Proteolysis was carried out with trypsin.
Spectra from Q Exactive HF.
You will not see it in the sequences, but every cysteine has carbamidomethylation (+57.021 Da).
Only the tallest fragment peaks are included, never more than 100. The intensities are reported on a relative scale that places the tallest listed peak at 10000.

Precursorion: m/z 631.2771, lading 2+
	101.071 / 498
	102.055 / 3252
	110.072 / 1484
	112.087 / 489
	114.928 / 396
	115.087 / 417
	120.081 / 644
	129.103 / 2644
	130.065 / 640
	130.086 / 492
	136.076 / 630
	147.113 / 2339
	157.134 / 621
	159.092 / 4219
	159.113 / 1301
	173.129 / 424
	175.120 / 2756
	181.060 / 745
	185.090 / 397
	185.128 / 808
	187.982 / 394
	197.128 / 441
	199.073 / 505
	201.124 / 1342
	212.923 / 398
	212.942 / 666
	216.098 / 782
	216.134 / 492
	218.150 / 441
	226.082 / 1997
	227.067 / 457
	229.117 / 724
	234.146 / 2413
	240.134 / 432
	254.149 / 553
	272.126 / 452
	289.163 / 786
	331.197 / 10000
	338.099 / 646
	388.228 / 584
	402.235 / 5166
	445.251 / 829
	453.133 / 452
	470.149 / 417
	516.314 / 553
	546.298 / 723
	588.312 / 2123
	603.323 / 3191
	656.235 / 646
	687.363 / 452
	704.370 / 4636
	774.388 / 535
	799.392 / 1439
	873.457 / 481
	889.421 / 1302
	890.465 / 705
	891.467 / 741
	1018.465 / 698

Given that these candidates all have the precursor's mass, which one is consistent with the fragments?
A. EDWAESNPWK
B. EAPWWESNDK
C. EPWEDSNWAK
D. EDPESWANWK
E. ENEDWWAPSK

E
Matched b and y ion counts: 1 for A, 1 for B, 2 for C, 1 for D and 8 for E.

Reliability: firm
What each peak is: 102.06 -> a(1) | 129.10 -> y(1)-H2O | 130.09 -> y(1)-NH3 | 147.11 -> y(1) | 159.09 -> W immonium | 185.09 -> PS internal | 216.10 -> a(2) | 216.13 -> y(2)-H2O | 226.08 -> b(2)-H2O | 227.07 -> b(2)-NH3 | 234.15 -> y(2) | 331.20 -> y(3) | 402.24 -> y(4) | 470.15 -> b(4)-H2O | 588.31 -> y(5) | 656.24 -> b(5)-H2O | 774.39 -> y(6) | 889.42 -> y(7) | 1018.47 -> y(8)